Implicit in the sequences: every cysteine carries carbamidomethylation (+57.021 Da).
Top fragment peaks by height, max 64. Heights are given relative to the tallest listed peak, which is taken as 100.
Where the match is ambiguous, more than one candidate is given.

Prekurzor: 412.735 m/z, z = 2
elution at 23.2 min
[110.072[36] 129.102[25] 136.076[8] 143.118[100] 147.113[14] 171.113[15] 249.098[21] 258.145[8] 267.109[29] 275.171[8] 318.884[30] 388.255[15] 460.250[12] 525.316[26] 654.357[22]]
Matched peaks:
147.113 → y1 +K
275.171 → y2 +Q
388.255 → y3 +L
525.316 → y4 +H
654.357 → y5 +E
171.113 → b2 +AV
129.102 → y1-H2O
258.145 → y2-NH3
143.118 → a2
249.098 → internal EH-H2O
267.109 → internal EH
110.072 → immonium H
Best candidate: AVEHLQK
Posterior probability: 99%
Next best: none
Modified residues: none | Formula: C36H61N11O11 | Theoretical neutral mass: 823.4552 Da | Bond coverage: 5 of 6 | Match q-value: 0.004 | Protein: Apolipoprotein A-IV (APOA4, F6RZ27) | Observed mass: 823.455 Da | Cleavage: one end was not made by the enzyme

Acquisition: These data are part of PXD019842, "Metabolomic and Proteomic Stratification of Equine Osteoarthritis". This sample is of Equus caballus origin. Sample conditions: material: synovial fluid; extract: ProteoMiner depleted. Proteins were subjected to digestion with trypsin. Which instrument? Q Exactive.